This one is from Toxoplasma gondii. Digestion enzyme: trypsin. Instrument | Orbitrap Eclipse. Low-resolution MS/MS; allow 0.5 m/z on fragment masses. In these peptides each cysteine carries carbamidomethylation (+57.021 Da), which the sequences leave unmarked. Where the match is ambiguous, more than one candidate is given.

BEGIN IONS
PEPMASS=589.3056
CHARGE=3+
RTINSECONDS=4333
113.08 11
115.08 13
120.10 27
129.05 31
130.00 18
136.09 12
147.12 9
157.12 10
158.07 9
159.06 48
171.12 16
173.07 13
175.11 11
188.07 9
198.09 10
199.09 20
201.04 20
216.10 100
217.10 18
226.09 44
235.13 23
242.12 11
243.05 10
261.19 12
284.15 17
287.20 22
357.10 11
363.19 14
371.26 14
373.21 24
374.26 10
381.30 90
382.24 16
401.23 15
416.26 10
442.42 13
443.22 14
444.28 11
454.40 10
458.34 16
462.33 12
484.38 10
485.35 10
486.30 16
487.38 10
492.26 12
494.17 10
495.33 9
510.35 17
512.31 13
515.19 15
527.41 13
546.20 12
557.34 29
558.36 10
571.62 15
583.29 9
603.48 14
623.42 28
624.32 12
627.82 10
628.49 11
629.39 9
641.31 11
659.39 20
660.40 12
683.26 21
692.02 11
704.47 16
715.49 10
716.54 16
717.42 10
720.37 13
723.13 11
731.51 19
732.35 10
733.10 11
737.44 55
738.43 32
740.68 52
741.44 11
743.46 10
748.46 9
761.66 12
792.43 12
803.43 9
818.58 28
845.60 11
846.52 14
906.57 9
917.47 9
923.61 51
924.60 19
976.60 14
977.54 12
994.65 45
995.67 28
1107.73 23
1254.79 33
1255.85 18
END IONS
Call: TNAPQFLAWNLEPHK (almost certain)
Monoisotopic mass: 1764.8948 Da | Bonds covered: 13 of 14 | Protein match: Kinesin motor domain-containing protein (TGME49_267370, S8EYX5) | Taxon: Toxoplasma gondii | Stretches of unproven order: T1-N2
Fragment annotation:
  147.12 y1
  284.15 y2
  381.30 y3
  510.35 y4
  623.42 y5
  737.44 y6
  923.61 y7
  462.33 y7²⁺
  994.65 y8
  1107.73 y9
  1254.79 y10
  627.82 y10²⁺
  692.02 y11²⁺
  740.68 y12²⁺
  216.10 b2
  287.20 b3
  512.31 b5
  659.39 b6
  120.10 immonium F
  159.06 immonium W
  382.24 y3+i
  624.32 y5+i
  738.43 y6+i
  924.60 y7+i
  995.67 y8+i
  1255.85 y10+i